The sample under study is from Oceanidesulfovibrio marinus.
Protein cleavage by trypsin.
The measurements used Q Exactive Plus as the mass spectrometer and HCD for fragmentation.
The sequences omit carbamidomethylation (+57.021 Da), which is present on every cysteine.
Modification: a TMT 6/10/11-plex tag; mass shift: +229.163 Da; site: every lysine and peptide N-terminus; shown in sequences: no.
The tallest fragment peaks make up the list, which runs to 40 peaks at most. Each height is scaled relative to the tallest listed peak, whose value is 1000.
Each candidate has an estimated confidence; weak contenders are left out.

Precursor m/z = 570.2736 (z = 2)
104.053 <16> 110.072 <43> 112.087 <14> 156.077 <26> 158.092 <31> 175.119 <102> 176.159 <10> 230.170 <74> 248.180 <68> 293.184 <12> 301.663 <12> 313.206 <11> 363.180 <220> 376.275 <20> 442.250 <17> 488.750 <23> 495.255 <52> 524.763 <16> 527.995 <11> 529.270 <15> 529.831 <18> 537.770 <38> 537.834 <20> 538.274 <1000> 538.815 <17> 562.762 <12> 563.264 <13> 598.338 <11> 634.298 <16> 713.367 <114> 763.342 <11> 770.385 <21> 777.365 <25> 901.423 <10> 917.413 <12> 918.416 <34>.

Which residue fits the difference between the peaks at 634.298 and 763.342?
Taking the difference yields 129.044, in agreement with glutamate (E), residue mass 129.043.

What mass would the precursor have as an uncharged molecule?
Using (m/z − 1.00728) × 2, the mass is 1138.533 Da.

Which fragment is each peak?
| m/z | ion |
|---|---|
| 175.12 | y1 |
| 363.18 | y3 |
| 634.30 | y6 |
| 763.34 | y7 |
| 563.26 | b3 |
| 777.37 | b5 |
| 158.09 | y1-NH3 |
| 442.25 | b2-CH4SO |
| 598.34 | b4-CH4SO |
| 713.37 | b5-CH4SO |
| 770.39 | b6-CH4SO |
| 901.42 | b7-CH4SO |
| 538.27 | prec-CH4SO^2 |
| 104.05 | Imm-M |
| 112.09 | Imm-R-NH3 |
| 230.17 | cleaved tag |

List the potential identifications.
M(+15.99)EGVDGMR
Posterior probability: 0.99

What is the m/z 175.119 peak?
m/z 175.119 = y1; the last residue (R), charge 1+.

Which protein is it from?
Response regulator (DQK91_17815, A0A6P1ZD90), residues 61 to 68.

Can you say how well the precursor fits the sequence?
theoretical_mz=570.2730; error=+1.1 ppm.